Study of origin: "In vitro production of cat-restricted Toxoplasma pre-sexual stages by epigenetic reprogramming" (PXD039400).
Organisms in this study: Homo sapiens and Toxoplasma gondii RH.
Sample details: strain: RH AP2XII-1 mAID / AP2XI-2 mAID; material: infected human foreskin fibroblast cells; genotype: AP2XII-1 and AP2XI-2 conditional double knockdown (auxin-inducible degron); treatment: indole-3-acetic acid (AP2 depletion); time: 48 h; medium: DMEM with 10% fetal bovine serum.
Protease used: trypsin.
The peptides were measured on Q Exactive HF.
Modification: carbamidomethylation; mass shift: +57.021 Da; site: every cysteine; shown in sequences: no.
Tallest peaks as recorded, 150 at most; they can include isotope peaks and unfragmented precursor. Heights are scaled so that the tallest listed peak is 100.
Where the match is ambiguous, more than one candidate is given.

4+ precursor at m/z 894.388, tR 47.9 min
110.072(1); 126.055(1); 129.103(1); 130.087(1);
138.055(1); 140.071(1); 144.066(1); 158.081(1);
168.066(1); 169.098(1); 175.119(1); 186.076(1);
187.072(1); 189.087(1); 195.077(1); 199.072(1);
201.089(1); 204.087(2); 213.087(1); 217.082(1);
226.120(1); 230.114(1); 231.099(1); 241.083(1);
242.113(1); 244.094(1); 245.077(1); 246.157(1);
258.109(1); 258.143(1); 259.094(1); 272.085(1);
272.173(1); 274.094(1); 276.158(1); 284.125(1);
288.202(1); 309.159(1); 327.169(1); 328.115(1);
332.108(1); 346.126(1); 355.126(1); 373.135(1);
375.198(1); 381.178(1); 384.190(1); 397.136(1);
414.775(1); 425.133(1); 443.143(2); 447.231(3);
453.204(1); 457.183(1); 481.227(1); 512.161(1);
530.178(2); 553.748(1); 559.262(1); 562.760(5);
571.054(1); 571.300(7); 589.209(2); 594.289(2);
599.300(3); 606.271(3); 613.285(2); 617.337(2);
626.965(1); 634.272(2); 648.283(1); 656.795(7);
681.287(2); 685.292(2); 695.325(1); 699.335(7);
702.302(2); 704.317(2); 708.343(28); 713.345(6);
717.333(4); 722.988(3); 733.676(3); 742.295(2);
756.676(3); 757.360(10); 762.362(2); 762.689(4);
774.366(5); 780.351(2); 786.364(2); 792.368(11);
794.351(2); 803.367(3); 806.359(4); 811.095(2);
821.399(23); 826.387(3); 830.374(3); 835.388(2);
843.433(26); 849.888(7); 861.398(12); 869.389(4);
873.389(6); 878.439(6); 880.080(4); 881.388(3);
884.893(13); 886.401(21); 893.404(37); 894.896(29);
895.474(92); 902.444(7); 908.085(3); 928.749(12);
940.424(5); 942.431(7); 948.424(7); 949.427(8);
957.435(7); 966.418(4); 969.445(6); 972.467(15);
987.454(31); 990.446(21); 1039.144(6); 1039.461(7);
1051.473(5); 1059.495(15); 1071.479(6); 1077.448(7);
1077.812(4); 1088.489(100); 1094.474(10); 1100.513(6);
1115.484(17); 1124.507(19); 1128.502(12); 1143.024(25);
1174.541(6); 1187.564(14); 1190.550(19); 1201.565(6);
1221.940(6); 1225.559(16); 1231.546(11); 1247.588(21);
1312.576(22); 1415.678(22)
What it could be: {"ETDDSNEM[+15.9949]RPQGPSTQSDSALSTHTEGEGPQNR": 0.99}
Mods: oxidation on M8
Formula: C139H220N46O63S
Calculated monoisotopic mass: 3573.5146 Da
Explained intensity: 26%
Cleavages seen: 18 of 32
Neutral mass: 3573.523 Da
Residues the ladder does not order: E1-T2, D4-E7, M8-Q11, S14-T15, Q16-S17, S19-A20, G27-E28, G29-N32
Matched peaks: H immonium (110.07), y_1 (175.12), b_2-H2O (213.09), b_2 (231.10), internal GPS (242.11), internal GEG (244.09), internal EGP (284.13), b_3-H2O (328.12), internal TDD (332.11), b_3 (346.13), internal EGEG (373.14), b_4-H2O (443.14), b_5-H2O (530.18), y_10-H2O++ (553.75), y_10++ (562.76), y_5 (571.30), y_11++ (613.29), y_12-NH3++ (648.28), y_12++ (656.80), y_13++ (713.35), y_21+++ (733.68), y_7 (757.36), y_15++ (792.37), y_16++ (849.89), y_8-NH3 (869.39), y_17-NH3++ (884.89), y_8 (886.40), y_26+++ (928.75), y_18-H2O++ (948.42), y_18++ (957.44), y_9-H2O (969.45), y_9 (987.45), y_20++ (1051.47), y_31+++ (1115.48), y_10 (1124.51), y_22++ (1128.50), y_11 (1225.56), y_12 (1312.58)